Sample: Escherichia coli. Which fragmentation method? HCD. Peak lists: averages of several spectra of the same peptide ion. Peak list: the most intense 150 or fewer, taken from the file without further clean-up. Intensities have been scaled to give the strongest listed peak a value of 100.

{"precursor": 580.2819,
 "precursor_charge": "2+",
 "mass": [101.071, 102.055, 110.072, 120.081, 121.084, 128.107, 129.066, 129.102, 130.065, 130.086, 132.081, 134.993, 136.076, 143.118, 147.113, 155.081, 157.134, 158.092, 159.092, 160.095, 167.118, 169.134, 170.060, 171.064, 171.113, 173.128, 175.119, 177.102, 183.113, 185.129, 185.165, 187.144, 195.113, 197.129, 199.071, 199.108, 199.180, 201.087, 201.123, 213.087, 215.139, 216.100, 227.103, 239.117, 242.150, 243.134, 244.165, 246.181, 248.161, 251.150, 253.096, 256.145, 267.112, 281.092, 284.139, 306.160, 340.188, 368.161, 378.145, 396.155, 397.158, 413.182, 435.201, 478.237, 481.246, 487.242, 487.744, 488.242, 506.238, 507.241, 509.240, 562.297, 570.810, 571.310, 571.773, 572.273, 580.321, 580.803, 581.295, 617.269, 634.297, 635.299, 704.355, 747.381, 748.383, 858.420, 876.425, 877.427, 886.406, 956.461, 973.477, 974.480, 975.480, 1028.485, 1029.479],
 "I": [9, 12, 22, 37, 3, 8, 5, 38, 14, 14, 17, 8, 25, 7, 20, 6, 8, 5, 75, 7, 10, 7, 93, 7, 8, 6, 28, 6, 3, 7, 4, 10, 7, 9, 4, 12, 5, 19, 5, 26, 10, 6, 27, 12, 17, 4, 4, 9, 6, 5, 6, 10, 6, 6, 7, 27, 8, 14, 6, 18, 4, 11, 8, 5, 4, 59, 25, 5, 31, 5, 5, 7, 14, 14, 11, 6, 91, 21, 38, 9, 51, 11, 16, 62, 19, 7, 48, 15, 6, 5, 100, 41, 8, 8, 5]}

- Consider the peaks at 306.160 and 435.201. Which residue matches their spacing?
  Observed 129.041, residue mass 129.043, matched to glutamate (E).

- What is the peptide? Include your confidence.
  WPEIQAEMR
Confidence: very high, 99%

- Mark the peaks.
  immonium Q 101.07
immonium E 102.06
y1-NH3 158.09
immonium W 159.09
immonium W isotope 160.10
y1 175.12
int(PE-CO) 199.11
int(AE) 201.09
int(EI-CO) 215.14
int(PE) 227.10
int(IQ) 242.15
int(EI) 243.13
a2 256.15
b2 284.14
y2 306.16
int(PEI) 340.19
b3 413.18
y3 435.20
y8-H2O++ 478.24
y8++ 487.24
y8++ isotope 487.74
y8++ 2nd isotope 488.24
y4 506.24
y4 isotope 507.24
precursor-NH3++ 571.77
precursor-NH3++ isotope 572.27
y5-NH3 617.27
y5 634.30
y5 isotope 635.30
y6 747.38
y6 isotope 748.38
y7-H2O 858.42
y7 876.43
y7 isotope 877.43
y8 973.48
y8 isotope 974.48
y8 2nd isotope 975.48

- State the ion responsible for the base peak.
  m/z 973.477 is labelled y8, which refers to the last 8 residues (PEIQAEMR), charge 1+.